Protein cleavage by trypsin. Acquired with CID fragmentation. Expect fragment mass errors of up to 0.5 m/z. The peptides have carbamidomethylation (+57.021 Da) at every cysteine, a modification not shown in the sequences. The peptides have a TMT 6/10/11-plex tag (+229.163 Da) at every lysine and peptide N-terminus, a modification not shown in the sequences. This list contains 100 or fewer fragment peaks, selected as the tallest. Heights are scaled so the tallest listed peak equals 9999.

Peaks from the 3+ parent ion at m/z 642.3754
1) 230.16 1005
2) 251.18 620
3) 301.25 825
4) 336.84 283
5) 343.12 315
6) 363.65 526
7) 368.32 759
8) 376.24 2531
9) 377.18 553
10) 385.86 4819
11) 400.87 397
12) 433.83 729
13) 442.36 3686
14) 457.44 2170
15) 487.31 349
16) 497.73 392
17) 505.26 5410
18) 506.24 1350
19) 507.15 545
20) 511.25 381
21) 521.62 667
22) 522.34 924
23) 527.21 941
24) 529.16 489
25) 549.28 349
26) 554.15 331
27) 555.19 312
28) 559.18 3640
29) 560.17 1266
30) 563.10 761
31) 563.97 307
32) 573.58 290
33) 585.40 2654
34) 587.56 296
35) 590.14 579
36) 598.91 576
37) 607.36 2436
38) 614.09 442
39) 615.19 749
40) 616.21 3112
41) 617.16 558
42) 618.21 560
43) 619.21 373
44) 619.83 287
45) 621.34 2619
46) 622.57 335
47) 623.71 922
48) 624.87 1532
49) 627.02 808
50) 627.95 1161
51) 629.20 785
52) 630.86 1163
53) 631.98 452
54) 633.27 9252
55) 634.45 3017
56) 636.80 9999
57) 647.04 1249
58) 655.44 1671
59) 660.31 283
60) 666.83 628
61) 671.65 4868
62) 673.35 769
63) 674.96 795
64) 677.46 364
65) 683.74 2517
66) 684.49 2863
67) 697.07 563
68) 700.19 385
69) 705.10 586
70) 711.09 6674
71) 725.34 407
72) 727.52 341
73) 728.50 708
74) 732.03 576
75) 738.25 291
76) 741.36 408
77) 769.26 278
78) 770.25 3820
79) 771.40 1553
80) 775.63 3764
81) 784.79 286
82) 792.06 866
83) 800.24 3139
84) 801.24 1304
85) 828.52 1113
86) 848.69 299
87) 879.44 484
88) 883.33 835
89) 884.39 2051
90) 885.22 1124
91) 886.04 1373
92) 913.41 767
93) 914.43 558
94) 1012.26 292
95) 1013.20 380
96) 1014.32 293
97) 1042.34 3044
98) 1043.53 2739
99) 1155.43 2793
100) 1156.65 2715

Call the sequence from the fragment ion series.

The 3+ precursor at m/z 642.3754 corresponds to a neutral mass of 1924.104 Da.

y ladder (C-terminus first), start = water + proton (19.018):
y1 376.24: +357.22 = K(+229.16)
y2 505.26: +129.02 = E
y3 633.27: +128.01 = Q
y4 770.25: +136.98 = H
y5 883.33: +113.08 = L/I
Gap between the last y ion and the whole peptide (MH+): 1041.78 = residues not identified by this step

Beginning at a proton (1.007), read the b ions from the N-terminus:
b1 343.12: +342.11 = L/I with the terminal +229.16
b3 559.18: +216.06 = a gap (could be D + T, or E + S, in either order)
b5 800.24: +241.06 = a gap (could be L/I + Q, in either order)
b6 913.41: +113.17 = L/I
b7 1042.34: +128.93 = E
b8 1155.43: +113.09 = L/I

From these steps alone: L[216.06 Da][241.06 Da]LELHQEK. Read L as L or I.

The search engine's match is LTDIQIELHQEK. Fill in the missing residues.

216.06: TD, 216.075 by calculation
241.06: IQ, 241.143 by calculation
The whole peptide comes to 1924.104 Da, against 1924.104 measured.

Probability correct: 99%
Assignments: 633.27 y3, 711.09 b10++, 505.26 y2, 385.86 y4++, 770.25 y4, 775.63 b11++, 442.36 y5++, 559.18 b3, 800.24 b5, 1042.34 b7, 634.45 y3 13C, 1155.43 b8, 376.24 y1, 683.74 y9++, 457.44 b6++, 771.40 y4 13C, 506.24 y2 13C, 801.24 b5 13C, 560.17 b3 13C, 647.04 b9++, 792.06 y11++, 883.33 y5, 627.02 y8++, 913.41 b6, 615.19 y3-H2O, 914.43 b6 13C, 377.18 y1 13C, 741.36 y10++, 343.12 b1